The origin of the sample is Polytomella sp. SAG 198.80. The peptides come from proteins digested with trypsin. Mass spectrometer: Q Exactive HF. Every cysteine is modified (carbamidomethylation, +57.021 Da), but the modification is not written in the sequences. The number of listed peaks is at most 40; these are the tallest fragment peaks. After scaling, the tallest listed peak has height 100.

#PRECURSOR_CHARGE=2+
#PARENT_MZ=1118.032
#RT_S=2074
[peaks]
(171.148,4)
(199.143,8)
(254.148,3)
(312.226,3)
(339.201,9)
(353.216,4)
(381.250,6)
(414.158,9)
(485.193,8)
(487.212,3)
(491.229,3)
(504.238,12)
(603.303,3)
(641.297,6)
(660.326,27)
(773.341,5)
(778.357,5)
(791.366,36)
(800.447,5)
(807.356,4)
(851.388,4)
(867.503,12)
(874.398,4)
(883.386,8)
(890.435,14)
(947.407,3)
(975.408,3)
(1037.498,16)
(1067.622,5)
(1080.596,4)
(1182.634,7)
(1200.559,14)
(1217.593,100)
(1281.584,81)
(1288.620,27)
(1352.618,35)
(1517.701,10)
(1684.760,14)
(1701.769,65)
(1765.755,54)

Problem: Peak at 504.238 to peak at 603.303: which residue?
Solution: Observed difference: 99.065. Matching residue: valine (V). Residue mass: 99.068.

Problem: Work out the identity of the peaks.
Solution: 504.238 y4, 603.303 y5 +V, 660.326 y6 +G, 791.366 y7 +M, 890.435 y8 +V, 1037.498 y9 +F, 1281.584 y11 +PM(ox), 641.297 y11++, 1352.618 y12 +A, 1765.755 y16, 883.386 y16++, 199.143 b2 +VV, 312.226 b3 +I, 487.212 y4-NH3, 1217.593 y11-CH4SO, 1288.620 y12-CH4SO, 1517.701 y14-CH4SO, 1701.769 y16-CH4SO, 851.388 y16-CH4SO++, 874.398 y16-H2O++, 381.250 b4-H2O, 171.148 a2, 414.158 internal-PSND, 485.193 internal-PSNDA, 491.229 internal-PM(ox)FV

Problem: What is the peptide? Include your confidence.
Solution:
1. VVISAPSNDAPM(ox)FVMGVNNEK - high, 99%

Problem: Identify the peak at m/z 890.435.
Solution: The identity of the m/z 890.435 peak is y8: the last 8 residues (VMGVNNEK), charge 1+.

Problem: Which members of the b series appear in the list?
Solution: b2 and b3.

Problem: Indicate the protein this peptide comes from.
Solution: Glyceraldehyde-3-phosphate dehydrogenase (PPAR00522_LOCUS9514, A0A7S0V1G1, Polytomella parva), residues 146 to 166 (other genes whose proteins hold it: 1).